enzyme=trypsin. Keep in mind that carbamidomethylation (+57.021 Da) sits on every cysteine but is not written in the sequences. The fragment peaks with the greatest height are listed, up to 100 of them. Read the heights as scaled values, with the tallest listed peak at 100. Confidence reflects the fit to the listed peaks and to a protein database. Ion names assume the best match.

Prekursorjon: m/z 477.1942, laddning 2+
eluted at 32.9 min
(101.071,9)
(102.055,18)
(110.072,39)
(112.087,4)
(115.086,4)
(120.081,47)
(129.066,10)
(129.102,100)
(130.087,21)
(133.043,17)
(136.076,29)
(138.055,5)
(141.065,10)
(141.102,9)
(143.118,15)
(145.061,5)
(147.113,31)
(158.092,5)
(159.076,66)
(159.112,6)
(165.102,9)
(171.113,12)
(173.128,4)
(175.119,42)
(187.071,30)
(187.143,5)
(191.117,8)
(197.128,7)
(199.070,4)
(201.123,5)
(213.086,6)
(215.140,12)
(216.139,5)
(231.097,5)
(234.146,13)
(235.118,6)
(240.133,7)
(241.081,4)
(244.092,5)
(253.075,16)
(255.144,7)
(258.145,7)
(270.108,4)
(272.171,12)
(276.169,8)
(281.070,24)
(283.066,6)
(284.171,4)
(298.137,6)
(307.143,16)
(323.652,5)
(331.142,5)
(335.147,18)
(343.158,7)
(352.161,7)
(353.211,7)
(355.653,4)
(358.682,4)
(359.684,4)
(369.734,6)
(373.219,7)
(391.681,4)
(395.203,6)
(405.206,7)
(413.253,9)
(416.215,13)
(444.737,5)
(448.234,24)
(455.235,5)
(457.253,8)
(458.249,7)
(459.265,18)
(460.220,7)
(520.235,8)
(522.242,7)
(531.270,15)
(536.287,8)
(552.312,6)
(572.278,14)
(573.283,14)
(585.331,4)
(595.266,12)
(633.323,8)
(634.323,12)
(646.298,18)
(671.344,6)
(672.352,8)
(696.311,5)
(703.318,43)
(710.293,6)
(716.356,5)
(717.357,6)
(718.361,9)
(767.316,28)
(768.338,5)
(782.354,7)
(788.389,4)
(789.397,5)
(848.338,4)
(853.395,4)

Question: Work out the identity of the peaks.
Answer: 175.12 (y1) | 335.15 (y2) | 448.23 (y3) | 595.27 (y4) | 298.14 (y4(2+)) | 710.29 (y5) | 355.65 (y5(2+)) | 767.32 (y6) | 187.07 (b2) | 244.09 (b3) | 158.09 (y1-NH3) | 531.27 (y4-CH4SO) | 646.30 (y5-CH4SO) | 323.65 (y5-CH4SO(2+)) | 703.32 (y6-CH4SO) | 159.08 (a2) | 112.09 (immonium R-NH3) | 133.04 (immonium C(cam))

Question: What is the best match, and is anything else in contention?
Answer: DAGDM(ox)LCR
Reliability: almost certain

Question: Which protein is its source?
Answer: Antigen peptide transporter 1 (Tap1, P21958), residues 144 to 151.

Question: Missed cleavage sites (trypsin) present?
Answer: The peptide contains none.